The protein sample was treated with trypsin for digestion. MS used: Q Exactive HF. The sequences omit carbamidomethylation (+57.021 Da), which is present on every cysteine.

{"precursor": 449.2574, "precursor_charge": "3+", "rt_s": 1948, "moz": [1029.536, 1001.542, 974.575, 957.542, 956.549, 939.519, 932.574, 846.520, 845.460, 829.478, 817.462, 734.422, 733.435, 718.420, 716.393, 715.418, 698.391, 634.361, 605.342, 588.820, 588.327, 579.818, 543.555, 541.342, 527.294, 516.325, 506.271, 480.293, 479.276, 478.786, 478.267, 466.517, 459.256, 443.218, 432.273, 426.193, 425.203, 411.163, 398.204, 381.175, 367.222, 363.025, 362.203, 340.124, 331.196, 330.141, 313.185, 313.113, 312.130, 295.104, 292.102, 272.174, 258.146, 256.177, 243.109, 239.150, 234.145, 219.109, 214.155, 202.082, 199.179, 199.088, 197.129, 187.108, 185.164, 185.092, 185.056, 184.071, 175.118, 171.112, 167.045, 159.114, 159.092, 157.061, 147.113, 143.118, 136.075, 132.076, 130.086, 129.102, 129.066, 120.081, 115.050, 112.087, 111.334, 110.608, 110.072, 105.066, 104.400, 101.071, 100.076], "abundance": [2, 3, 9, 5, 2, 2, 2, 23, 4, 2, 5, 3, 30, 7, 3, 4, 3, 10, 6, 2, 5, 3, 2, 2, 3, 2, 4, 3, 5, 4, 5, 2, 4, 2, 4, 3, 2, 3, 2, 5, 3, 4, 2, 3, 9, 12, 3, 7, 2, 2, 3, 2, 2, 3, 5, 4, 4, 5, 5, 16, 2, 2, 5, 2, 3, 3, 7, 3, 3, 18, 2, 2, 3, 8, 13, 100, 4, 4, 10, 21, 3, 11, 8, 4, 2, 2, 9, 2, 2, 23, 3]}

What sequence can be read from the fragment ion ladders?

A neutral mass of 1344.750 Da follows from the precursor at m/z 449.2574 with charge 3+.

The y ladder begins at 19.018 (water plus a proton) and is read from the C-terminus:
y1 147.113: +128.095 = K
y2 234.145: +87.032 = S
y3 331.196: +97.051 = P
y4 478.267: +147.071 = F
y5 634.361: +156.094 = R
y6 733.435: +99.074 = V
y7 846.520: +113.085 = L/I
y8 974.575: +128.055 = Q
Final y -> MH+: 371.18 = residues not identified by this step

The b ladder begins at 1.007 (a proton) and is read from the N-terminus:
b2 171.112: +170.105 = a gap consistent with A + V, or G + L/I
b3 258.146: +87.034 = S

b 258.146 plus y 974.575 differs from the neutral mass plus two protons by 114.04 = N

The steps fix <gap 170.105>SNQLVRFPSK, where a mass stands for residues that they leave open. Leu and Ile weigh the same, so both are written L.

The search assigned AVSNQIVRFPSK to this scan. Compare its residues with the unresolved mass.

AV accounts for the 170.105 gap (calc. 170.106).
Whole peptide: calculated 1344.751 Da, measured 1344.750.

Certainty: 99%
Identified fragments:
immonium Q: 101.071
immonium R-NH3: 112.087
immonium F: 120.081
y1-H2O: 129.102
y1-NH3: 130.086
a2: 143.118
y1: 147.113
VS-CO internal: 159.114
b2: 171.112
SN-H2O internal: 184.071
PS internal: 185.092
VS internal: 187.108
SN internal: 202.082
y2: 234.145
NQ internal: 243.109
VR internal: 256.177
b3: 258.146
SNQ-H2O internal: 312.130
y3-H2O: 313.185
SNQ internal: 330.141
y3: 331.196
y6(2+): 367.222
y4: 478.267
y8-H2O(2+): 478.786
y8-NH3(2+): 479.276
y10-NH3(2+): 579.818
y10(2+): 588.327
y5: 634.361
y6-H2O: 715.418
y6: 733.435
y7-NH3: 829.478
y7: 846.520
y8-NH3: 957.542
y8: 974.575